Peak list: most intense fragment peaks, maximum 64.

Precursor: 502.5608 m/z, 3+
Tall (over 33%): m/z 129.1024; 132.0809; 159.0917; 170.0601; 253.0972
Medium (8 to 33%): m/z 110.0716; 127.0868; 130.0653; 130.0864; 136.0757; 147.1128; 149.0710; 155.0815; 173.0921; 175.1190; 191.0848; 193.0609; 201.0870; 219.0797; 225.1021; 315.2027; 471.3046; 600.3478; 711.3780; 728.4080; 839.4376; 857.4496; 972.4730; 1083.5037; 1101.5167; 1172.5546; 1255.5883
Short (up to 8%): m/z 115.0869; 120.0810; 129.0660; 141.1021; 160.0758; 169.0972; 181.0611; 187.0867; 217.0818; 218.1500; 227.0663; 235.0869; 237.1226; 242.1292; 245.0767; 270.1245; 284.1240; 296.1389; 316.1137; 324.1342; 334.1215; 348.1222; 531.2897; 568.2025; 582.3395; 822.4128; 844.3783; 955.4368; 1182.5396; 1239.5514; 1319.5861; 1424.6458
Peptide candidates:
  WM[+15.9949]AEDEQERPAK (confidence 99%)
Modified residues: oxidation on M2
Theoretical neutral mass: 1504.6616 Da
Bonds covered: 11 of 11
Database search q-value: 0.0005
From protein: Laminin subunit gamma-1 (LOC118261874, A0A9R0CTG2)
Precursor neutral mass: 1504.661 Da
Fragment ions: {"y(1)": 147.1128, "y(2)": 218.1500, "y(3)": 315.2027, "y(4)": 471.3046, "y(5)": 600.3478, "y(6)": 728.4080, "y(7)": 857.4496, "y(8)": 972.4730, "y(9)": 1101.5167, "y(10)": 1172.5546, "y(11)": 1319.5861, "b(2)": 334.1215, "y(1)-H2O": 129.1024, "y(1)-NH3": 130.0864, "y(5)-H2O": 582.3395, "y(6)-NH3": 711.3780, "y(7)-H2O": 839.4376, "y(9)-H2O": 1083.5037, "y(11)-CH4SO": 1255.5883, "b(2)-CH4SO": 270.1245, "b(2)-H2O": 316.1137, "internal-PA-CO": 141.1021, "internal-PA": 169.0972, "internal-AE-CO": 173.0921, "internal-M[+15.9949]A-CO": 191.0848, "internal-AE": 201.0870, "internal-ED-CO": 217.0818, "internal-M[+15.9949]A": 219.0797, "internal-ED-H2O": 227.0663, "internal-ED": 245.0767, "internal-M[+15.9949]AE": 348.1222, "W immonium": 159.0917}

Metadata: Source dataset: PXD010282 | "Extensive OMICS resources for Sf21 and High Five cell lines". Organisms in this study: Spodoptera frugiperda and Trichoplusia ni. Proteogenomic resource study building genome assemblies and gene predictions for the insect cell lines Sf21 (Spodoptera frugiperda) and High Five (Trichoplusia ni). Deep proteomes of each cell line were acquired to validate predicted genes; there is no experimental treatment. Conditions of this sample: strain: Sf21; material: cells; extract: tryptic peptides, high pH reversed-phase prefractionated; method: MaxQuant Andromeda peak list, HCD FTMS. Digestion protease: trypsin. The software merged each recognised isotope cluster into one peak at charge 1.